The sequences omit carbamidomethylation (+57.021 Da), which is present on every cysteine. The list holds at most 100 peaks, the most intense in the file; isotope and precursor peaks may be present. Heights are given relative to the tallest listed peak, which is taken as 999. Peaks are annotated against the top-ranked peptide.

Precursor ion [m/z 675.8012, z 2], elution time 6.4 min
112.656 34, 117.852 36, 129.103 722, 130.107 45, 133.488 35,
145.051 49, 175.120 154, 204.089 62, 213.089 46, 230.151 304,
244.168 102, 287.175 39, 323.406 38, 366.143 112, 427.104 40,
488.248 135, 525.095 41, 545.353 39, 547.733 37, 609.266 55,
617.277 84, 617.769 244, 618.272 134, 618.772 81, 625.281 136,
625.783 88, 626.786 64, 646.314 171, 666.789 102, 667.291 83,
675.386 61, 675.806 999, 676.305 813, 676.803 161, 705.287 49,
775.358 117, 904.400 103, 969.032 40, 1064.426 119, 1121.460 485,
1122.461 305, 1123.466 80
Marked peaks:
* 175.120 = y1
* 488.248 = y4
* 646.314 = y6
* 775.358 = y7
* 904.400 = y8
* 1064.426 = y9
* 1121.460 = y10
* 625.281 = y11++
* 230.151 = b2
* 287.175 = b3
* 705.287 = b6
* 666.789 = prec-H2O++
* 675.806 = prec++
* 625.783 = y11++ isotope
* 667.291 = prec-H2O++ isotope
* 676.305 = prec++ isotope
* 676.803 = prec++ 2nd isotope
* 1122.461 = y10 isotope
* 1123.466 = y10 2nd isotope
Top candidate: TKGCEEGTPTDR, probability 0.99
Molecular formula: C52H87N17O23S | Calculated monoisotopic mass: 1349.5881 Da | Share of listed intensity explained: 67% | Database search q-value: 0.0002

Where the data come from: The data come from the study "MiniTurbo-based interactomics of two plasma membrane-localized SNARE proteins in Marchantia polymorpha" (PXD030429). Species of origin: Marchantia polymorpha. Peptides were generated by digestion with trypsin. Instrument = Q Exactive; fragmentation = HCD.